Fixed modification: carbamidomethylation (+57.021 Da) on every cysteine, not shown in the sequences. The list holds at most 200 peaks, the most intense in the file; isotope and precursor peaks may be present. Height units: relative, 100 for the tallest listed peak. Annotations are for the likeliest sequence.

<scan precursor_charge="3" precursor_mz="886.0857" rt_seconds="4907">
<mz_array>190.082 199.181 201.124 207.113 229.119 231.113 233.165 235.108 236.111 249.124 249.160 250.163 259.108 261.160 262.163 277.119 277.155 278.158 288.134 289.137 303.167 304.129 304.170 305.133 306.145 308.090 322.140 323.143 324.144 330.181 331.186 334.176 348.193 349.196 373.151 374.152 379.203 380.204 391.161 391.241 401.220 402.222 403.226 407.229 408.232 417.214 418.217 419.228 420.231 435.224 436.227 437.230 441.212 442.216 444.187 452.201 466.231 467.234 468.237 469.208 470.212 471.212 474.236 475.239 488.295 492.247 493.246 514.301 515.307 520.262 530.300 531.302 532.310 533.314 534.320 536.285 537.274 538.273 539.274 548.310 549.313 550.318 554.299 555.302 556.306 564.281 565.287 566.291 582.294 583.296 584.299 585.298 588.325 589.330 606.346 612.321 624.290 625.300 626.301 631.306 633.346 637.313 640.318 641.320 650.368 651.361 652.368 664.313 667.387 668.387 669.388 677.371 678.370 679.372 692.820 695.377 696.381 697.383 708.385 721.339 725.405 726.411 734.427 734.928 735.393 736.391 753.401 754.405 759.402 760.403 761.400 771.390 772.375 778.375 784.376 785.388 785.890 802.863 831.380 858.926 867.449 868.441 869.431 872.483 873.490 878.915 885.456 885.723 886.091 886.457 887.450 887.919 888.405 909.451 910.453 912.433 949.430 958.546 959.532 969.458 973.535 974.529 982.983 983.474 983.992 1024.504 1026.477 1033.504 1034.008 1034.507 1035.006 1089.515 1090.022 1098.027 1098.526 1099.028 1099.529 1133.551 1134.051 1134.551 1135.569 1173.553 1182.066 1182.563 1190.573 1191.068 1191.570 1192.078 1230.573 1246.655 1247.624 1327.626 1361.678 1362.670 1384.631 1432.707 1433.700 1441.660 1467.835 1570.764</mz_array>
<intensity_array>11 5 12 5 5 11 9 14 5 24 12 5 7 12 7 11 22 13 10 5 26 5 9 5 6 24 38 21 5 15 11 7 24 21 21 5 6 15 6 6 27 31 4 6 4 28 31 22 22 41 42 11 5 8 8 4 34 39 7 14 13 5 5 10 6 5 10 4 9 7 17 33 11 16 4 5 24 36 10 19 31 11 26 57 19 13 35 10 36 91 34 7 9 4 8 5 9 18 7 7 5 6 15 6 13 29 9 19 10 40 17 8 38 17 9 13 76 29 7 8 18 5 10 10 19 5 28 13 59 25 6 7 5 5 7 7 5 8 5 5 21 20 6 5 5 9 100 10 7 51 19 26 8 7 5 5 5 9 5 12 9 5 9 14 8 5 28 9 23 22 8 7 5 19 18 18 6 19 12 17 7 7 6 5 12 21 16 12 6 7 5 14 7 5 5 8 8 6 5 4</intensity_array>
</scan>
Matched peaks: y6 759.402 | y6^2 380.204 | y7 +L 872.483 | y8 +T 973.535 | y9 +C 1133.551 | y10 +I 1246.655 | y11 +D 1361.678 | y12 +A 1432.707 | y13^2 +H 785.388 | y14^2 +F 858.926 | y15^2 +T 909.451 | y16^2 +F 982.983 | y17^2 +T 1033.504 | y18^2 +E 1098.027 | y20^2 +NA 1190.573 | b2 +EF 277.119 | b3 +N 391.161 | b16^2 949.430 | y17-H2O^2 1024.504 | y18-NH3^2 1089.515 | y20-NH3^2 1182.066 | b2-H2O 259.108 | b3-H2O 373.151 | b4-H2O 444.187 | a2 249.124 | b3-H2O+i 374.152 | y6+i 760.403 | y6+2i 761.400 | y13^2+i 785.890 | y7+i 873.490 | y18-NH3^2+i 1090.022 | y18^2+i 1098.526 | y18^2+2i 1099.028 | y18^2+3i 1099.529 | y9+i 1134.551 | y20-NH3^2+i 1182.563 | y20^2+i 1191.068 | y20^2+2i 1191.570 | y20^2+3i 1192.078 | y11+i 1362.670 | y12+i 1433.700
Peptide candidates:
1) EFNAETFTFHADICTLPETERK 90%
Modified residues: only the fixed ones
Precursor mass error: +2.9 ppm
Bonds covered: 15 of 21
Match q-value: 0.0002
Source protein: Albumin (ALB, P49065)
Protein's organism: Oryctolagus cuniculus

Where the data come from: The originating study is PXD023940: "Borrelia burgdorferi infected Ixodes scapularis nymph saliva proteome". Enzyme: trypsin. Data were collected on Q Exactive.